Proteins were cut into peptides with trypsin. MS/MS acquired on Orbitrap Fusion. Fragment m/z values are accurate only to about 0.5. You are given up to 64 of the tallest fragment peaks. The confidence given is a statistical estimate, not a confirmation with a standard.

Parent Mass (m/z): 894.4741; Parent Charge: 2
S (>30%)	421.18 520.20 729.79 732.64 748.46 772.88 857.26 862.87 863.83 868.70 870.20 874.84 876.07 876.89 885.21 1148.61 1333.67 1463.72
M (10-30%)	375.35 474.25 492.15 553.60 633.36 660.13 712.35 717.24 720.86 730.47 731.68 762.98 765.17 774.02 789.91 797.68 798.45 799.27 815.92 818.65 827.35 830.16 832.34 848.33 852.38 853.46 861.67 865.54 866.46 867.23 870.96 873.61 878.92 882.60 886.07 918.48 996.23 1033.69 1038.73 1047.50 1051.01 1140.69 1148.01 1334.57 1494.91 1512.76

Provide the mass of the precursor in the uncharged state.
The value is 1786.934 Da, the product of (m/z − 1.00728) and 2.

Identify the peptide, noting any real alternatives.
ELLVGKDDELLATDTR (99%)

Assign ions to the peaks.
| m/z | ion |
|---|---|
| 492.15 | y4 |
| 918.48 | y8 |
| 1033.69 | y9 |
| 1148.61 | y10 |
| 1333.67 | y12 |
| 830.16 | y15²⁺ |
| 870.20 | b8 |
| 1512.76 | b14 |
| 474.25 | y4-H2O |
| 852.38 | b8-H2O |
| 853.46 | b8-NH3 |
| 885.21 | parent-H2O²⁺ |
| 1334.57 | y12 M+1 |

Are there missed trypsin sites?
Yes, 1: after K6.

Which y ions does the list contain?
y4, y8, y9, y10, y12 and y15.

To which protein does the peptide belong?
NAD(P)-binding domain-containing protein (KP509_28G042600, A0A8T2RDC5), residues 231 to 246.